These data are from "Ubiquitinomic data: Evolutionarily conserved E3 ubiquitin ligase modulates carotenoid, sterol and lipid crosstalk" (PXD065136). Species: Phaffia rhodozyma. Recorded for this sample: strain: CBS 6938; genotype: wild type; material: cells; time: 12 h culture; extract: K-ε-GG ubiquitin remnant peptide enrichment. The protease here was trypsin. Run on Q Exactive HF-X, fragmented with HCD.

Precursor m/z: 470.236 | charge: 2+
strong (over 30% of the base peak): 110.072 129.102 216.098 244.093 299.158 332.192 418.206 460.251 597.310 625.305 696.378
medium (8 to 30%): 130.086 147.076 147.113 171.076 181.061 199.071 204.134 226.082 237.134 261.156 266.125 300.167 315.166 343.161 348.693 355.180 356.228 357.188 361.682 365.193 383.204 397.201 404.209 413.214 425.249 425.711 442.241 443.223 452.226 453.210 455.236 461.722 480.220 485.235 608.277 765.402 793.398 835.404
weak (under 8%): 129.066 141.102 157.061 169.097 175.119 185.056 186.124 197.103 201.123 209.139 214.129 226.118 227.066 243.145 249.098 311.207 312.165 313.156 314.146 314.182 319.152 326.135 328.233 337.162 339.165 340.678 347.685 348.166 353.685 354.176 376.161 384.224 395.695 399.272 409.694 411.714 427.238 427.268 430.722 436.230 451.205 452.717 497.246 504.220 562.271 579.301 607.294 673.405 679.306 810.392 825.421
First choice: NEVHQAGGK (99%)
Chemical formula: C38H62N14O14; Theoretical neutral mass: 938.4570 Da; Matched intensity: 60%; Backbone bonds with an ion: 8 of 8; Species: Phaffia rhodozyma; Neutral mass: 938.457 Da; Order not fixed by the main ion series: none
Annotated peaks:
110.07  imm. H
129.07  int(AG)
129.10  y_1-H2O
130.09  y_1-NH3
147.11  y_1
186.12  y_2-H2O
204.13  y_2
209.14  int(VH-CO)
216.10  a_2
226.08  b_2-H2O
227.07  b_2-NH3
237.13  int(VH)
243.15  y_3-H2O
244.09  b_2
261.16  y_3
266.13  int(HQ)
299.16  y_6(2+)
314.15  int(QAGG)
314.18  y_4-H2O
315.17  a_3
326.14  b_3-NH3
332.19  y_4
337.16  int(HQA)
343.16  b_3
348.69  y_7(2+)
365.19  int(VHQ)
404.21  y_8-H2O(2+)
413.21  y_8(2+)
436.23  int(VHQA)
443.22  y_5-NH3
452.23  a_4
460.25  y_5
461.72  p-NH3(2+)
480.22  b_4
597.31  y_6
608.28  b_5
696.38  y_7
825.42  y_8